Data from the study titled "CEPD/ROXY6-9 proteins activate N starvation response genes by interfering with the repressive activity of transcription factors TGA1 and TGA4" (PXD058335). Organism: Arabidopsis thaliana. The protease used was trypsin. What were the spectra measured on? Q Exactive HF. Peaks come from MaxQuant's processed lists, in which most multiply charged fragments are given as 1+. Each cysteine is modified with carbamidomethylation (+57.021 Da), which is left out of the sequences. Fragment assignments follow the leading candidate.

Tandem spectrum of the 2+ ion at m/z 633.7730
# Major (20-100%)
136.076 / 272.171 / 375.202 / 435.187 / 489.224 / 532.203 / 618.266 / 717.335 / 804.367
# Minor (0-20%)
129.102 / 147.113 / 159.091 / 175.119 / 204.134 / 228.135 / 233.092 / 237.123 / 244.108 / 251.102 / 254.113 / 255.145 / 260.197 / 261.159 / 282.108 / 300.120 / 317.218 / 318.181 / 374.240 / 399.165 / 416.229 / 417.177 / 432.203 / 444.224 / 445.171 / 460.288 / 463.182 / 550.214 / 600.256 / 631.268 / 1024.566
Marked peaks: 175.119 y1 | 272.171 y2 | 432.203 y3 | 489.224 y4 | 618.266 y5 | 717.335 y6 | 804.367 y7 | 300.120 b3 | 463.182 b4 | 550.214 b5 | 255.145 y2-NH3 | 600.256 y5-H2O | 282.108 b3-H2O | 445.171 b4-H2O | 532.203 b5-H2O | 631.268 b6-H2O | 435.187 a4 | 233.092 internal YS-H2O | 251.102 internal YS | 136.076 Imm-Y
Assignment: (pyro)-QSTYSVEGCPR
Confidence: 99%
Mods: cyclisation to pyroglutamate on the N-terminus; Elemental formula: C52H79N15O20S; Calculated monoisotopic mass: 1265.5347 Da; Precursor error: -2.5 ppm; Explained intensity: 78%; Measured neutral mass: 1265.531 Da; Order not shown by the fragments: Q1-T3